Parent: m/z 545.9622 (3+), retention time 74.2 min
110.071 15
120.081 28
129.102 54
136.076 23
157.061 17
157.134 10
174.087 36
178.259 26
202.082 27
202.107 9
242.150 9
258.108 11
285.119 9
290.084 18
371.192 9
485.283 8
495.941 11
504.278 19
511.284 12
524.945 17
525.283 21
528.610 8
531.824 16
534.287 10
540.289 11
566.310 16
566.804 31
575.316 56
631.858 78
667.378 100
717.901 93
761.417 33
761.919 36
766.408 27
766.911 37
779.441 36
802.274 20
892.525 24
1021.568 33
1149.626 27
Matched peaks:
y_4 504.278
y_6 +FK 779.441
y_7 +L 892.525
y_8 +E 1021.568
y_8²⁺ 511.284
y_9 +Q 1149.626
y_9²⁺ 575.316
y_10²⁺ +I 631.858
y_11²⁺ +A 667.378
y_12²⁺ +T 717.901
y_13²⁺ +S 761.417
b_2 +NS 202.082
b_10²⁺ 566.804
y_9-H2O²⁺ 566.310
b_3-H2O 285.119
a_2 174.087
p-NH3³⁺ 540.289
internal IQ 242.150
internal QE 258.108
internal IQE 371.192
imm. F 120.081
y_13²⁺ M+1 761.919
Possible sequences:
1. NSTAIQELFKRISE (very high, 99%)
Formula: C71H118N20O24; Calculated monoisotopic mass: 1634.8628 Da; Share of listed intensity explained: 68%; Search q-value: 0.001; Neutral mass: 1634.865 Da

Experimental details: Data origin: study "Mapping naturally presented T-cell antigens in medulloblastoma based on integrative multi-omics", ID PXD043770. organism=Homo sapiens. Conditions of this sample: material: brain tumor tissue; clinical group: medulloblastoma; extract: HLA class II immunoprecipitation (Tü39 and L243). Protease treatment was omitted before the peptides were measured. MS instrument: Orbitrap Fusion Lumos | fragmentation: HCD.